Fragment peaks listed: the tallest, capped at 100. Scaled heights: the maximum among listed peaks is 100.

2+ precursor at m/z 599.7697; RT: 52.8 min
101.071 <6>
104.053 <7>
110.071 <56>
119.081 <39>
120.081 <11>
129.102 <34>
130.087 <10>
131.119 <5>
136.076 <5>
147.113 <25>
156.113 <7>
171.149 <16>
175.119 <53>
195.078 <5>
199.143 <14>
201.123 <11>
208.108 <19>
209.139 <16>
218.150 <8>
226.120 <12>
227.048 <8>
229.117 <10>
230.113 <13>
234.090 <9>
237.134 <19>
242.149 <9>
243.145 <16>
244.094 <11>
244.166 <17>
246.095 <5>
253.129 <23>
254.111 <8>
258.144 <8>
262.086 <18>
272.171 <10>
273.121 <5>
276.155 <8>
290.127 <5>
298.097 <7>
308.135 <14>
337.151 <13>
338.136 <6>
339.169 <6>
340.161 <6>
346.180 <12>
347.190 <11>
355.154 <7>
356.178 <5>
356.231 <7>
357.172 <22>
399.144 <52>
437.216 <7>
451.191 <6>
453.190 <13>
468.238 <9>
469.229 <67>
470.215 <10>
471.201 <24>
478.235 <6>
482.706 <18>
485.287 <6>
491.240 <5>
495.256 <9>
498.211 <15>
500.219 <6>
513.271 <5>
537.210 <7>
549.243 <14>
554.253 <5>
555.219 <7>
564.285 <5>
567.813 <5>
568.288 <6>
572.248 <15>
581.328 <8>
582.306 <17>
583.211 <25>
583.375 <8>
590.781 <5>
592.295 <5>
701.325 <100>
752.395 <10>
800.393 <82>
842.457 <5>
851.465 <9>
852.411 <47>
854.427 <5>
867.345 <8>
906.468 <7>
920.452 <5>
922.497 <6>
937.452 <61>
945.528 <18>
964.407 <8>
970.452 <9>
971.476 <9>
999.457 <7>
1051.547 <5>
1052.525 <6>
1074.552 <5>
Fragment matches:
| m/z | ion |
|---|---|
| 110.071 | immonium H |
| 120.081 | immonium F |
| 136.076 | immonium Y |
| 175.119 | y1 |
| 234.090 | a2 |
| 262.086 | b2 |
| 273.121 | y2-NH3 |
| 399.144 | b3 |
| 437.216 | y3 |
| 469.229 | y7 2+ |
| 470.215 | a4 |
| 498.211 | b4 |
| 549.243 | y8 2+ |
| 701.325 | y5 |
| 800.393 | y6 |
| 937.452 | y7 |
Interpretation: TC[Carbamidomethyl]HVTYFDR
ID confidence: 99%
Alternatives: none
Chemical formula: C52H75N15O16S
Mass error: +1.0 ppm
Bonds covered: 6 of 8
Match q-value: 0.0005
Observed mass: 1197.525 Da
Cleavage: one end was not made by the enzyme
Order not fixed by the main ion series: T5-Y6, F7-D8

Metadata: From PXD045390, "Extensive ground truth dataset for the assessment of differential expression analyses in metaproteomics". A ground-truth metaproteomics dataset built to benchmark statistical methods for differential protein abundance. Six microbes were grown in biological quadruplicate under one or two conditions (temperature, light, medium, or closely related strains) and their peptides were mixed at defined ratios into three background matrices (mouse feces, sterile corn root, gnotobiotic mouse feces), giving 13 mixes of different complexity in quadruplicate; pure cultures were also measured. Protein cleavage by trypsin. The spectra come from Orbitrap Exploris 480, and fragmentation was by HCD.